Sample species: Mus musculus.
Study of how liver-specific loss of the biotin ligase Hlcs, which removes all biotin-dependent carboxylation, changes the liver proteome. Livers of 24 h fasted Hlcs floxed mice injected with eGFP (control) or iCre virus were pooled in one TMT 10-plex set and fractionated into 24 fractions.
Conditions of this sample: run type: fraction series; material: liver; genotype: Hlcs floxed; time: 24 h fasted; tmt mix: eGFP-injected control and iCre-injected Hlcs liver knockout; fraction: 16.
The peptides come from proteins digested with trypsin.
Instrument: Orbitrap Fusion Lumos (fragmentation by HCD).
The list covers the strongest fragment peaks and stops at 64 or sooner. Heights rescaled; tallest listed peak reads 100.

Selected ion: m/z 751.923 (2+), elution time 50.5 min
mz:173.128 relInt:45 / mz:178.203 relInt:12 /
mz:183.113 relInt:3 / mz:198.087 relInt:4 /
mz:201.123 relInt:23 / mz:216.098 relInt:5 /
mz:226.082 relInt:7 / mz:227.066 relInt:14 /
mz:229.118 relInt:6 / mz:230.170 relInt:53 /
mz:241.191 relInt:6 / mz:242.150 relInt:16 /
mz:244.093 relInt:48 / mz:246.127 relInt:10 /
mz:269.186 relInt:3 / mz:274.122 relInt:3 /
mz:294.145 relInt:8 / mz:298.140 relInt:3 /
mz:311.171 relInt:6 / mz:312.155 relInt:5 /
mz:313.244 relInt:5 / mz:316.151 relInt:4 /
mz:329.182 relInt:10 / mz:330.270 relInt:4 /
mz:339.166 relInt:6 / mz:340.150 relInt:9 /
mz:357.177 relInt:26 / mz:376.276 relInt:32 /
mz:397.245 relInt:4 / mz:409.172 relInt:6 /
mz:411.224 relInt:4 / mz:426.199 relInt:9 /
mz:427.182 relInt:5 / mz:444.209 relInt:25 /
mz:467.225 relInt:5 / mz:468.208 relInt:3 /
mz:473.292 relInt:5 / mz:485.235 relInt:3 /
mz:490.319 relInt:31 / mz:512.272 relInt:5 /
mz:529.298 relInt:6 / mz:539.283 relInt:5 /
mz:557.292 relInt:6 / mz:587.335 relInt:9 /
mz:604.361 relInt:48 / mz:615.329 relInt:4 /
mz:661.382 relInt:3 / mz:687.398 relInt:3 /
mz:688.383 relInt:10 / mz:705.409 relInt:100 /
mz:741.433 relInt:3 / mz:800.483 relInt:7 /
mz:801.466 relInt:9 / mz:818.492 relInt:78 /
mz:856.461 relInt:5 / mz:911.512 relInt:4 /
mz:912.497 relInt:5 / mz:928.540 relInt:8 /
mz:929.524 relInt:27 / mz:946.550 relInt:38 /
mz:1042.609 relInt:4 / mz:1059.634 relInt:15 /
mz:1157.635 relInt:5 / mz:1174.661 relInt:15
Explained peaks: 376.276 (y1 +K[TMT6plex]), 490.319 (y2 +N), 604.361 (y3 +N), 705.409 (y4 +T), 818.492 (y5 +L), 946.550 (y6 +Q), 1059.634 (y7 +L), 1174.661 (y8 +D), 201.123 (b2 +SL), 329.182 (b3 +Q), 444.209 (b4 +D), 557.292 (b5 +L), 473.292 (y2-NH3), 587.335 (y3-NH3), 687.398 (y4-H2O), 688.383 (y4-NH3), 800.483 (y5-H2O), 801.466 (y5-NH3), 928.540 (y6-H2O), 929.524 (y6-NH3), 1042.609 (y7-NH3), 1157.635 (y8-NH3), 183.113 (b2-H2O), 311.171 (b3-H2O), 312.155 (b3-NH3), 426.199 (b4-H2O), 427.182 (b4-NH3), 539.283 (b5-H2O), 173.128 (a2), 529.298 (a5), 198.087 (internal-TN-H2O), 216.098 (internal-TN), 229.118 (internal-DL), 242.150 (internal-LQ), 244.093 (internal-QD), 357.177 (internal-LQD), 485.235 (internal-QDLQ), 230.170 (cleaved tag)
What it could be: {"SLQDLQLTNNK[TMT6plex]": "near certain, 99%"}
Backbone bonds with an ion: 9 of 10
Source protein: Lumican (Lum, P51885)
Position in protein: 138-148
Taxon: Mus musculus
Observed mass: 1501.831 Da